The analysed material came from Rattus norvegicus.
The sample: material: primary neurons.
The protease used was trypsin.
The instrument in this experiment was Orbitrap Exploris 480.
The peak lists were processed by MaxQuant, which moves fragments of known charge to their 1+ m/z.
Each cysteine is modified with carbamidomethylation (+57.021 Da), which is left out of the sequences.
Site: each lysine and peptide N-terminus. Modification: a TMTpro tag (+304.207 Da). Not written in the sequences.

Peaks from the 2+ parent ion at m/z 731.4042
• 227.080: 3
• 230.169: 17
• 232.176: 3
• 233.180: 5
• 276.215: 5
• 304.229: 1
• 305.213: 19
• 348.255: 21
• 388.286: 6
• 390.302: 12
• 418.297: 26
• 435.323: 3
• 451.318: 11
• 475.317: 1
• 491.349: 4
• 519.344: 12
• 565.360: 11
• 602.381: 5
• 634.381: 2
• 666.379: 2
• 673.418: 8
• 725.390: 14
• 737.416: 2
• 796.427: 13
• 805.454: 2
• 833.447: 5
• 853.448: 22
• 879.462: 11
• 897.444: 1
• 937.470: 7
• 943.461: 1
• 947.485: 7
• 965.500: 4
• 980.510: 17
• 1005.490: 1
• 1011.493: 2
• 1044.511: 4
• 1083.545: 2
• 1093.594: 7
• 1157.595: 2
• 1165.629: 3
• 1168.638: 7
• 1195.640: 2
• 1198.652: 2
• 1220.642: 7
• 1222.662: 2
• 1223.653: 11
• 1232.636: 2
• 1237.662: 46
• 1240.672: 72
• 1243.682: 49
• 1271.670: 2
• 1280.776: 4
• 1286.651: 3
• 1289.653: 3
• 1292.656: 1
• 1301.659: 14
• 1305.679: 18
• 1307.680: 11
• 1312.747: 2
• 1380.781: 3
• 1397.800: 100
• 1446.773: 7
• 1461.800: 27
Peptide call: LTM(ox)ACNK
Match probability: 99%
Runners-up: nothing close
Mass error: -2.6 ppm
Explained intensity: 31%
Bond coverage: 6 of 6
From protein: Filaggrin-2 (FLG2, Q5D862)
Measured neutral mass: 1460.794 Da
Order not shown by the fragments: none
Peaks accounted for:
1461.800 precursor
418.297 b1
305.213 whole tag
980.510 y6-CH4SO
725.390 y3
796.427 y4
519.344 b2
390.302 a1
879.462 y5-CH4SO
565.360 y2
451.318 y1
673.418 b4-CH4SO
947.485 b6-CH4SO
602.381 b3-CH4SO
833.447 b5-CH4SO
491.349 a2
1044.511 y6
737.416 b4
666.379 b3
1011.493 b6
897.444 b5
943.461 y5